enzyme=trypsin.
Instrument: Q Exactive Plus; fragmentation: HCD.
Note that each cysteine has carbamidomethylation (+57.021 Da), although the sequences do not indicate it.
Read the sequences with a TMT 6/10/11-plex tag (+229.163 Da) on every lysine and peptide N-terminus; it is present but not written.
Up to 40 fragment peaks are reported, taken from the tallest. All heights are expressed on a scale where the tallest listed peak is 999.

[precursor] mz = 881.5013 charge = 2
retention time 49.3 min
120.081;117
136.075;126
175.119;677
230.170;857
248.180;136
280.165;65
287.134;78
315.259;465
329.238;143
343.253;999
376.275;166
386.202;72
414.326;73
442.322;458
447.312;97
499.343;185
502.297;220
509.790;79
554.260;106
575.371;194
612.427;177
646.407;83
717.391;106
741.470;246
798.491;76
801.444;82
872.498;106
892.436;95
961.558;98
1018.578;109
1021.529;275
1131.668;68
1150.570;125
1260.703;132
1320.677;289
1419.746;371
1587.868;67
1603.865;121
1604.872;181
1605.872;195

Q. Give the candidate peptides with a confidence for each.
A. IVGLEGYGIEVVER
Assignment confidence: 0.99
Also possible: -

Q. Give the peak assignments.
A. 136.075 -> imm Y, 175.119 -> y1, 230.170 -> cleaved tag, 287.134 -> y2-NH3, 315.259 -> a1, 343.253 -> b1, 386.202 -> y3-NH3, 414.326 -> a2, 442.322 -> b2, 499.343 -> b3, 502.297 -> y4, 612.427 -> b4, 741.470 -> b5, 798.491 -> b6, 801.444 -> y7, 872.498 -> p-H2O²⁺, 961.558 -> b7, 1018.578 -> b8, 1021.529 -> y9, 1131.668 -> b9, 1150.570 -> y10, 1260.703 -> b10, 1320.677 -> y12, 1419.746 -> y13, 1587.868 -> b13

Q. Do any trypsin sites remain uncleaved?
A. No missed sites.